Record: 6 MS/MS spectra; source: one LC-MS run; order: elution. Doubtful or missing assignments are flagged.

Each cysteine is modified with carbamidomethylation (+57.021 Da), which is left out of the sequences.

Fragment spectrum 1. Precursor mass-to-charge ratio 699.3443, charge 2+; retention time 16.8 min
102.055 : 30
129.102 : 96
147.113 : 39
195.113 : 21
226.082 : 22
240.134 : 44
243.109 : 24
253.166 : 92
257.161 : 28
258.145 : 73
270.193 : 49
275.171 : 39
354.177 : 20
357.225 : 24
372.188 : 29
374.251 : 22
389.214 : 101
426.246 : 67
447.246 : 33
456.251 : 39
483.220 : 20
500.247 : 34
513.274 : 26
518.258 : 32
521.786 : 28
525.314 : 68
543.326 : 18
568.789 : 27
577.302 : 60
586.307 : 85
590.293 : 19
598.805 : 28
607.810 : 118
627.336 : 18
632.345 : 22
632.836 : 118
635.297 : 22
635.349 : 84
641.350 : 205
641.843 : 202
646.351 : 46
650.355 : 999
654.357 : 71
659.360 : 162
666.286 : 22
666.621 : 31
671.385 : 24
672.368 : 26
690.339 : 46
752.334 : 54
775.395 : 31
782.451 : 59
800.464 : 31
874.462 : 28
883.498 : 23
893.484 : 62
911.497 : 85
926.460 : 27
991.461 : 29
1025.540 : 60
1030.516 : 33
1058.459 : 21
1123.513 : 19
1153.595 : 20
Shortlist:
  IRSS(ph)VEKENQK, probability 0.95
PTMs: phosphorylation on S4
Mass error: +2.1 ppm
Source protein: Peptidyl-prolyl cis-trans isomerase G (PPIG, Q13427)
Location: 714-724
Order taken from the database: I1-R2
Peak assignments:
102.055 : 30 "E immonium"
129.102 : 96 "y(1)-H2O"
147.113 : 39 "y(1)"
195.113 : 21 "?"
226.082 : 22 "?"
240.134 : 44 "?"
243.109 : 24 "NQ internal"
253.166 : 92 "b(2)-NH3"
257.161 : 28 "y(2)-H2O"
258.145 : 73 "y(2)-NH3"
270.193 : 49 "b(2)"
275.171 : 39 "y(2)"
354.177 : 20 "?"
357.225 : 24 "b(3)"
372.188 : 29 "y(3)-NH3"
374.251 : 22 "?"
389.214 : 101 "y(3)"
426.246 : 67 "b(4)-H3PO4"
447.246 : 33 "?"
456.251 : 39 "b(8)-H3PO4 2+"
483.220 : 20 "?"
500.247 : 34 "y(4)-H2O"
513.274 : 26 "b(9)-H3PO4 2+"
518.258 : 32 "y(4)"
521.786 : 28 "?"
525.314 : 68 "b(5)-H3PO4"
543.326 : 18 "?"
568.789 : 27 "?"
577.302 : 60 "b(10)-H3PO4 2+"
586.307 : 85 "?"
590.293 : 19 "?"
598.805 : 28 "?"
607.810 : 118 "?"
627.336 : 18 "?"
632.345 : 22 "?"
632.836 : 118 "?"
635.297 : 22 "?"
635.349 : 84 "?"
641.350 : 205 "?"
641.843 : 202 "?"
646.351 : 46 "y(5)"
650.355 : 999 "precursor-H3PO4 2+"
654.357 : 71 "b(6)-H3PO4"
659.360 : 162 "?"
666.286 : 22 "?"
666.621 : 31 "?"
671.385 : 24 "?"
672.368 : 26 "?"
690.339 : 46 "precursor-H2O 2+"
752.334 : 54 "b(6)"
775.395 : 31 "y(6)"
782.451 : 59 "b(7)-H3PO4"
800.464 : 31 "?"
874.462 : 28 "y(7)"
883.498 : 23 "?"
893.484 : 62 "?"
911.497 : 85 "b(8)-H3PO4"
926.460 : 27 "?"
991.461 : 29 "b(8)-H2O"
1025.540 : 60 "b(9)-H3PO4"
1030.516 : 33 "y(9)-H3PO4"
1058.459 : 21 "?"
1123.513 : 19 "b(9)"
1153.595 : 20 "b(10)-H3PO4"

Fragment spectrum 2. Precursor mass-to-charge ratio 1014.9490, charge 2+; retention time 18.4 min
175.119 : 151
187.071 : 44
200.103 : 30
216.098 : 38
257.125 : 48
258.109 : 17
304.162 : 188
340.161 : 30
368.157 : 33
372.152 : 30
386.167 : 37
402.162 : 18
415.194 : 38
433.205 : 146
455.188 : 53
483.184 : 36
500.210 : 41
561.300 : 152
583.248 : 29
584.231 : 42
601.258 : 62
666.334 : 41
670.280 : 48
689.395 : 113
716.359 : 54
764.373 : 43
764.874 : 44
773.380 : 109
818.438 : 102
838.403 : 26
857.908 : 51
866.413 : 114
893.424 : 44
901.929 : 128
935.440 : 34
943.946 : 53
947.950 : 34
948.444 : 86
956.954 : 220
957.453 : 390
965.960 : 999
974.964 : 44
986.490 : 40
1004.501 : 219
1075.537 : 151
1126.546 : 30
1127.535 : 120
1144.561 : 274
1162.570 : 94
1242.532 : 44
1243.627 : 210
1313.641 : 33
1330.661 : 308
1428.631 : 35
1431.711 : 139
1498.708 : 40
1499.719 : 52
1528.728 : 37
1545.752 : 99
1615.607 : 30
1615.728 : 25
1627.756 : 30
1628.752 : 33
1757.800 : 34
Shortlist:
  GAAGENTSVS(ph)AGEEKKEER, probability 0.90
  GAAGENTS(ph)VSAGEEKKEER, probability 0.10
Same sequence; the site is what is uncertain.
PTMs: phosphorylation on S10
Mass error: +1.8 ppm
Source protein: Testis-specific Y-encoded-like protein 5 (TSPYL5, Q86VY4)
Location: 171-189
Order taken from the database: G1-A3, S8-V9, G12-E13
Peak assignments for the leading candidate:
175.119 : 151 "y(1)"
187.071 : 44 "GE internal"
200.103 : 30 "b(3)"
216.098 : 38 "NT internal"
257.125 : 48 "b(4)"
258.109 : 17 "AGE internal"
304.162 : 188 "y(2)"
340.161 : 30 "?"
368.157 : 33 "b(5)-H2O"
372.152 : 30 "AGEN internal"
386.167 : 37 "b(5)"
402.162 : 18 "GENT internal"
415.194 : 38 "y(3)-H2O"
433.205 : 146 "y(3)"
455.188 : 53 "?"
483.184 : 36 "b(6)-NH3"
500.210 : 41 "b(6)"
561.300 : 152 "y(4)"
583.248 : 29 "b(7)-H2O"
584.231 : 42 "b(7)-NH3"
601.258 : 62 "b(7)"
666.334 : 41 "?"
670.280 : 48 "b(8)-H2O"
689.395 : 113 "y(5)"
716.359 : 54 "y(13)-H3PO4 2+"
764.373 : 43 "?"
764.874 : 44 "?"
773.380 : 109 "y(14)-H3PO4 2+"
818.438 : 102 "y(6)"
838.403 : 26 "?"
857.908 : 51 "?"
866.413 : 114 "y(16)-H3PO4 2+"
893.424 : 44 "?"
901.929 : 128 "y(17)-H3PO4 2+"
935.440 : 34 "?"
943.946 : 53 "?"
947.950 : 34 "?"
948.444 : 86 "?"
956.954 : 220 "?"
957.453 : 390 "?"
965.960 : 999 "precursor-H3PO4 2+"
974.964 : 44 "?"
986.490 : 40 "y(8)-H2O"
1004.501 : 219 "y(8)"
1075.537 : 151 "y(9)"
1126.546 : 30 "?"
1127.535 : 120 "?"
1144.561 : 274 "y(10)-H3PO4"
1162.570 : 94 "?"
1242.532 : 44 "y(10)"
1243.627 : 210 "y(11)-H3PO4"
1313.641 : 33 "?"
1330.661 : 308 "y(12)-H3PO4"
1428.631 : 35 "y(12)"
1431.711 : 139 "y(13)-H3PO4"
1498.708 : 40 "b(16)-H3PO4"
1499.719 : 52 "b(16)-H3PO4 M+1"
1528.728 : 37 "?"
1545.752 : 99 "y(14)-H3PO4"
1615.607 : 30 "?"
1615.728 : 25 "?"
1627.756 : 30 "b(17)-H3PO4"
1628.752 : 33 "b(17)-H3PO4 M+1"
1757.800 : 34 "?"

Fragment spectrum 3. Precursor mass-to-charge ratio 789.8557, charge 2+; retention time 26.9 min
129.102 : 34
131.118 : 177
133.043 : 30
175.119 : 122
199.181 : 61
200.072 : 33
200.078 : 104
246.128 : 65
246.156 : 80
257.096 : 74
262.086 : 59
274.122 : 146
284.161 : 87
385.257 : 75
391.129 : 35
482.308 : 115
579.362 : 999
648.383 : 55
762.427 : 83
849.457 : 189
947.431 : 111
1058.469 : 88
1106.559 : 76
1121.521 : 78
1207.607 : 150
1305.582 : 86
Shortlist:
  ICTEQSNS(ph)PPPIR, probability 0.99
PTMs: phosphorylation on S8
Mass error: +3.8 ppm
Source protein: Tyrosine-protein phosphatase non-receptor type 14 (PTPN14, Q15678)
Location: 307-319
Order taken from the database: I1-C2, T3-Q5, S6-S8, P11-I12
Peak assignments:
129.102 : 34 "?"
131.118 : 177 "?"
133.043 : 30 "C(cam) immonium"
175.119 : 122 "y(1)"
199.181 : 61 "?"
200.072 : 33 "?"
200.078 : 104 "?"
246.128 : 65 "a(2)"
246.156 : 80 "?"
257.096 : 74 "?"
262.086 : 59 "CT internal"
274.122 : 146 "b(2)"
284.161 : 87 "?"
385.257 : 75 "y(3)"
391.129 : 35 "CTE internal"
482.308 : 115 "y(4)"
579.362 : 999 "y(5)"
648.383 : 55 "y(6)-H3PO4"
762.427 : 83 "y(7)-H3PO4"
849.457 : 189 "y(8)-H3PO4"
947.431 : 111 "y(8)"
1058.469 : 88 "y(9)-NH3"
1106.559 : 76 "y(10)-H3PO4"
1121.521 : 78 "?"
1207.607 : 150 "y(11)-H3PO4"
1305.582 : 86 "y(11)"

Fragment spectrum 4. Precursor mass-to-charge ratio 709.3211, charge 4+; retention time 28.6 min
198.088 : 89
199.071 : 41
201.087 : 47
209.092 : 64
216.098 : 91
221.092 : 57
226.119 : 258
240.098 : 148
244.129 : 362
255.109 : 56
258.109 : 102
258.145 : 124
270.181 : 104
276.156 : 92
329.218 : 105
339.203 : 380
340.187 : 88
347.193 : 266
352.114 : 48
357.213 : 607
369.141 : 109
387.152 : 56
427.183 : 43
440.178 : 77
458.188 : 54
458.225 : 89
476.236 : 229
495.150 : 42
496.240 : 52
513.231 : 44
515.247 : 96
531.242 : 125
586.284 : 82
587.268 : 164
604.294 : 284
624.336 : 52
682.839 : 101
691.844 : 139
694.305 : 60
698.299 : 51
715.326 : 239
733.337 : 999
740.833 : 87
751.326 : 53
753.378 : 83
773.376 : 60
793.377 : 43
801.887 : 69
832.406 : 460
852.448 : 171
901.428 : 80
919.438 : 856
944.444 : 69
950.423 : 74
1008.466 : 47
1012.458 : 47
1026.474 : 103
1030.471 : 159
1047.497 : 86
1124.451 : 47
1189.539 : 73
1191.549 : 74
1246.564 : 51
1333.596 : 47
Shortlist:
  DKLPST(ph)EVKEDSAYGSQSVEQEAEK, probability 0.55
  DKLPS(ph)TEVKEDSAYGSQSVEQEAEK, probability 0.45
Same sequence; the site is what is uncertain.
Source protein: Isoform 4 of Nuclear factor NF-kappa-B p100 subunit (NFKB2, Q00653-4)
Location: 854-878
Peak assignments for the leading candidate:
198.088 : 89 "SQ-H2O internal"
199.071 : 41 "?"
201.087 : 47 "EA internal"
209.092 : 64 "?"
216.098 : 91 "SQ internal"
221.092 : 57 "YG internal"
226.119 : 258 "b(2)-H2O"
240.098 : 148 "EQ-H2O internal"
244.129 : 362 "b(2)"
255.109 : 56 "?"
258.109 : 102 "EQ internal"
258.145 : 124 "y(2)-H2O"
270.181 : 104 "?"
276.156 : 92 "y(2)"
329.218 : 105 "a(3)"
339.203 : 380 "b(3)-H2O"
340.187 : 88 "b(3)-NH3"
347.193 : 266 "y(3)"
352.114 : 48 "?"
357.213 : 607 "b(3)"
369.141 : 109 "EQE-H2O internal"
387.152 : 56 "EQE internal"
427.183 : 43 "?"
440.178 : 77 "?"
458.188 : 54 "EQEA internal"
458.225 : 89 "y(4)-H2O"
476.236 : 229 "y(4)"
495.150 : 42 "PST(ph)E internal"
496.240 : 52 "?"
513.231 : 44 "?"
515.247 : 96 "y(9)-H2O 2+"
531.242 : 125 "?"
586.284 : 82 "y(5)-H2O"
587.268 : 164 "y(5)-NH3"
604.294 : 284 "y(5)"
624.336 : 52 "b(6)-H3PO4"
682.839 : 101 "?"
691.844 : 139 "b(13)-H3PO4 2+"
694.305 : 60 "?"
698.299 : 51 "?"
715.326 : 239 "y(6)-H2O"
733.337 : 999 "y(6)"
740.833 : 87 "b(13) 2+"
751.326 : 53 "?"
753.378 : 83 "b(7)-H3PO4"
773.376 : 60 "b(14)-H3PO4 2+"
793.377 : 43 "?"
801.887 : 69 "b(15)-H3PO4 2+"
832.406 : 460 "y(7)"
852.448 : 171 "b(8)-H3PO4"
901.428 : 80 "y(8)-H2O"
919.438 : 856 "y(8)"
944.444 : 69 "?"
950.423 : 74 "b(8)"
1008.466 : 47 "?"
1012.458 : 47 "?"
1026.474 : 103 "?"
1030.471 : 159 "y(9)-NH3"
1047.497 : 86 "y(9)"
1124.451 : 47 "?"
1189.539 : 73 "?"
1191.549 : 74 "y(11)"
1246.564 : 51 "?"
1333.596 : 47 "?"

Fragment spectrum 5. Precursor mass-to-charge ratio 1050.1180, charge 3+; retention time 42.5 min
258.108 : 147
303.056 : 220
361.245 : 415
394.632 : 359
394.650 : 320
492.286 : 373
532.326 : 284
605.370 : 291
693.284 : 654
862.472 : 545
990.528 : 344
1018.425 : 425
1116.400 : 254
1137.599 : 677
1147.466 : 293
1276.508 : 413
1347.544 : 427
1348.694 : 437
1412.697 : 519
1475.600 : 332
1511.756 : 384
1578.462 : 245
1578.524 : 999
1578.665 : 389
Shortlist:
  ERYEDS(ph)QQEEAQYGAM(ox)FQEQLMTLK, probability 0.99
PTMs: phosphorylation on S6 and oxidation on M16
Mass error: +3.8 ppm
Source protein: Nuclear mitotic apparatus protein 1 (NUMA1, Q14980)
Location: 815-839
Order taken from the database: E1-D5, S6-Q8, E9-Y13, G14-M16, E19-Q20, T23-K25
Peak assignments:
258.108 : 147 "QE internal"
303.056 : 220 "?"
361.245 : 415 "y(3)"
394.632 : 359 "?"
394.650 : 320 "?"
492.286 : 373 "y(4)"
532.326 : 284 "?"
605.370 : 291 "y(5)"
693.284 : 654 "b(5)"
862.472 : 545 "y(7)"
990.528 : 344 "y(8)"
1018.425 : 425 "b(8)-H3PO4"
1116.400 : 254 "b(8)"
1137.599 : 677 "y(9)"
1147.466 : 293 "b(9)-H3PO4"
1276.508 : 413 "b(10)-H3PO4"
1347.544 : 427 "b(11)-H3PO4"
1348.694 : 437 "y(12)-CH4SO"
1412.697 : 519 "y(12)"
1475.600 : 332 "b(12)-H3PO4"
1511.756 : 384 "y(13)-CH4SO"
1578.462 : 245 "?"
1578.524 : 999 "?"
1578.665 : 389 "?"

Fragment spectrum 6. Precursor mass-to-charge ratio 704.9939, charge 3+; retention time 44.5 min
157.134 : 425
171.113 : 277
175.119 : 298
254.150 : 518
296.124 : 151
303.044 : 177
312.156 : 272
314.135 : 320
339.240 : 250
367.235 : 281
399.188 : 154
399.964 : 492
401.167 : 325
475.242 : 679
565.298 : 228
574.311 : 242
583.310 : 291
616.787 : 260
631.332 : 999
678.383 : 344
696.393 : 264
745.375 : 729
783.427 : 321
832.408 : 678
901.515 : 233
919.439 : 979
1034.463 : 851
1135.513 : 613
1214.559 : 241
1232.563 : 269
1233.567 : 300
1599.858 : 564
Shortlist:
  ALS(ph)IESLSPTDSSNGVNWR, probability 0.55
  ALSIES(ph)LSPTDSSNGVNWR, probability 0.25
  ALSIESLS(ph)PTDSSNGVNWR, probability 0.15
Same sequence; the site is what is uncertain.
Source protein: StAR-related lipid transfer protein 13 (STARD13, Q9Y3M8)
Location: 409-427
Peak assignments for the leading candidate:
157.134 : 425 "a(2)"
171.113 : 277 "?"
175.119 : 298 "y(1)"
254.150 : 518 "b(3)-H3PO4"
296.124 : 151 "PTD-H2O internal"
303.044 : 177 "?"
312.156 : 272 "?"
314.135 : 320 "PTD internal"
339.240 : 250 "?"
367.235 : 281 "b(4)-H3PO4"
399.188 : 154 "?"
399.964 : 492 "?"
401.167 : 325 "SPTD internal"
475.242 : 679 "y(3)"
565.298 : 228 "?"
574.311 : 242 "y(4)"
583.310 : 291 "b(6)-H3PO4"
616.787 : 260 "y(11) 2+"
631.332 : 999 "y(5)"
678.383 : 344 "?"
696.393 : 264 "b(7)-H3PO4"
745.375 : 729 "y(6)"
783.427 : 321 "b(8)-H3PO4"
832.408 : 678 "y(7)"
901.515 : 233 "?"
919.439 : 979 "y(8)"
1034.463 : 851 "y(9)"
1135.513 : 613 "y(10)"
1214.559 : 241 "y(11)-H2O"
1232.563 : 269 "y(11)"
1233.567 : 300 "y(11) M+1"
1599.858 : 564 "?"

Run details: The biological material was derived from Homo sapiens. HA-RelA U2OS lysates; anti-HA magnetic bead IP, RapiGest elution, trypsin digestion, TiO2 phosphopeptide enrichment; nanoLC C18 80 min gradient on Q Exactive HF, DDA top 10. The digesting enzyme was trypsin. Fragmentation was carried out by HCD, with Q Exactive HF as the instrument.